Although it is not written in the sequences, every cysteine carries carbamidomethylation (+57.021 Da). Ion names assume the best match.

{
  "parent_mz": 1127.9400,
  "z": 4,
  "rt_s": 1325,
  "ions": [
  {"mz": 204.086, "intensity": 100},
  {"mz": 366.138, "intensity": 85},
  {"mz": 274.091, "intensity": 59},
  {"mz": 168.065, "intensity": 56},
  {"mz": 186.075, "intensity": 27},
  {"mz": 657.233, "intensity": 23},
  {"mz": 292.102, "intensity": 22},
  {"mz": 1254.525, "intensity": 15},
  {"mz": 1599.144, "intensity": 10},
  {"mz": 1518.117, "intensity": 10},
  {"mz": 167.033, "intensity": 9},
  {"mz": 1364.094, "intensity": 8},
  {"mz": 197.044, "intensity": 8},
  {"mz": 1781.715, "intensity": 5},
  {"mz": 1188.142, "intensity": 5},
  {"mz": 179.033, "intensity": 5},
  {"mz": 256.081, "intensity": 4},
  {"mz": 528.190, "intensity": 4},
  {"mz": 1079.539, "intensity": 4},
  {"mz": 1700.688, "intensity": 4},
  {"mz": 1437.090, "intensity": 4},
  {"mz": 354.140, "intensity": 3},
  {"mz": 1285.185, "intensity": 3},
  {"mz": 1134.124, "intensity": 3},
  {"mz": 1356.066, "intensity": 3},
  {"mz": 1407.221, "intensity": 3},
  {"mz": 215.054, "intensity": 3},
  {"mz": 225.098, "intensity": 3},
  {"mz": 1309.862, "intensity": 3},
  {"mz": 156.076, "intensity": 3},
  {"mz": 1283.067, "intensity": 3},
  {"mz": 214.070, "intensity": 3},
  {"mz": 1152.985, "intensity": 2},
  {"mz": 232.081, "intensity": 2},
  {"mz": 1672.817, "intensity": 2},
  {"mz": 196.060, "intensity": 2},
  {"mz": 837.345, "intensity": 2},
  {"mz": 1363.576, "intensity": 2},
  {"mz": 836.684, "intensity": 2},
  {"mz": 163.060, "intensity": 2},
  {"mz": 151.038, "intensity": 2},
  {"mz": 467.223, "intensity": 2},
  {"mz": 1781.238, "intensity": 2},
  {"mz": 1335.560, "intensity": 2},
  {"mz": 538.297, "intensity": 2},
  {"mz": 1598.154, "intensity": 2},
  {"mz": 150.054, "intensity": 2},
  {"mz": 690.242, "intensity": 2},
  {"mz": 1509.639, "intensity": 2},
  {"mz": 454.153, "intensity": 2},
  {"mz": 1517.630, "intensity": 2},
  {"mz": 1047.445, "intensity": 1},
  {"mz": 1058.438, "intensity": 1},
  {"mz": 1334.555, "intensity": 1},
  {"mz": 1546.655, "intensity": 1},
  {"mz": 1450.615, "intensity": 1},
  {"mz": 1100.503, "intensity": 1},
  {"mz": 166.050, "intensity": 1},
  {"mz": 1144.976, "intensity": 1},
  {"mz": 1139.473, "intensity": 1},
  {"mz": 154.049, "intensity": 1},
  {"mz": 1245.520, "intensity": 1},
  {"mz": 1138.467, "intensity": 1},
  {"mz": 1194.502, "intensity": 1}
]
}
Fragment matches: none made
Best candidate: not identified
Observed mass: 4507.731 Da

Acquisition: Digestion of the proteins employed trypsin. The method of fragmentation was HCD.